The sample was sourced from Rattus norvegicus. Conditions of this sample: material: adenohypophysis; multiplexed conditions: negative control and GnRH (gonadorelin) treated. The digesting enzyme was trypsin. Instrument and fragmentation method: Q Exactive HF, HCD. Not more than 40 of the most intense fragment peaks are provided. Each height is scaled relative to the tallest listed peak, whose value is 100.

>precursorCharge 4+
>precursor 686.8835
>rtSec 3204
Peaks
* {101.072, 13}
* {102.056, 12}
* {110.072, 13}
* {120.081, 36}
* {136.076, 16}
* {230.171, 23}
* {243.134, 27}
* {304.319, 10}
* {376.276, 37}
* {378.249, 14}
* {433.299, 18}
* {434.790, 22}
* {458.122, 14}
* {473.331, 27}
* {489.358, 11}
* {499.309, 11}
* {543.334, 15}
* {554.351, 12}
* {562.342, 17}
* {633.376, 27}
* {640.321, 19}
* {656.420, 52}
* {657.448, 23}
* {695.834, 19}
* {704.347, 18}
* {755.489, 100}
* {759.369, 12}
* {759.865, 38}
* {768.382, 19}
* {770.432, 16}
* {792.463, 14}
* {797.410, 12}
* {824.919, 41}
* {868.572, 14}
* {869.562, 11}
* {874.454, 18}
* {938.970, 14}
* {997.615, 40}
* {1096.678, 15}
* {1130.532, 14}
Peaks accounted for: 376.276 -> y1, 433.299 -> y2, 562.342 -> y3, 633.376 -> y4, 770.432 -> y5, 640.321 -> y9++, 704.347 -> y10++, 768.382 -> y11++, 824.919 -> y12++, 874.454 -> y13++, 938.970 -> y14++, 543.334 -> b3, 656.420 -> b4, 755.489 -> b5, 868.572 -> b6, 997.615 -> b7, 1096.678 -> b8, 695.834 -> y10-NH3++, 759.369 -> y11-H2O++, 759.865 -> y11-NH3++, 243.134 -> int(EL), 101.072 -> immonium Q, 102.056 -> immonium E, 110.072 -> immonium H, 230.171 -> intact tag
Proposed peptide: [TMT6plex]-LAELVIEVLQQNEEHHAEGK[TMT6plex], 0.99
Elemental formula: C115[13C]8H200N30[15N]2O38; Calculated monoisotopic mass: 2743.4910 Da; Share of listed intensity explained: 72%; Cleavages seen: 14 of 19; Protein's organism: Rattus norvegicus; Precursor neutral mass: 2743.505 Da; Residues whose order the peaks leave open: L1-E3, N12-H15